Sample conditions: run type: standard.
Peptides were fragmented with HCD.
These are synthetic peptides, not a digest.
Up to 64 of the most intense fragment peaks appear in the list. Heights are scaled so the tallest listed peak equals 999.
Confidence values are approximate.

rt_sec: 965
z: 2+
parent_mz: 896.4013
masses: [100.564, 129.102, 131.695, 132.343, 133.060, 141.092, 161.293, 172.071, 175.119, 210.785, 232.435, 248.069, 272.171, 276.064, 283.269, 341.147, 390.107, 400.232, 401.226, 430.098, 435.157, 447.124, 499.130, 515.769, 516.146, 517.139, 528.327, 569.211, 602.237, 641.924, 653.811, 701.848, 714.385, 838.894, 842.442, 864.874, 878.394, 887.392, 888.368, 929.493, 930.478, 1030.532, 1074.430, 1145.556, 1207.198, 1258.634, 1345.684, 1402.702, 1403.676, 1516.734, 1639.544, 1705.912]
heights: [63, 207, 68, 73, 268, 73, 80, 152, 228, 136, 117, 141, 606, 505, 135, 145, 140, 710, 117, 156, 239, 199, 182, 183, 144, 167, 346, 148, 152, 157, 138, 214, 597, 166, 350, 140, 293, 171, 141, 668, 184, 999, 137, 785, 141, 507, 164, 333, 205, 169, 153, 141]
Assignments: y1 (175.119), y2 (272.171), y4 (400.232), y5 (528.327), y7 (714.385), y8 (842.442), y9 (929.493), y10 (1030.532), y10²⁺ (515.769), y11 (1145.556), y12 (1258.634), y13 (1345.684), y14 (1402.702), y14²⁺ (701.848), y15 (1516.734), y16²⁺ (838.894), b2 (276.064), b3 (390.107), b4 (447.124), b4-NH3 (430.098), b5-H2O (516.146), b5-NH3 (517.139), a2 (248.069), prec-H2O²⁺ (887.392), internal NG (172.071)
Match: DC[+57.0215]NGSLDTSQGEKGAPR
Estimated probability: 0.99
Mods: carbamidomethylation on C2; Elemental formula: C69H114N24O30S; Calculated mass: 1790.7853 Da; Matched intensity: 69%; Measured neutral mass: 1790.788 Da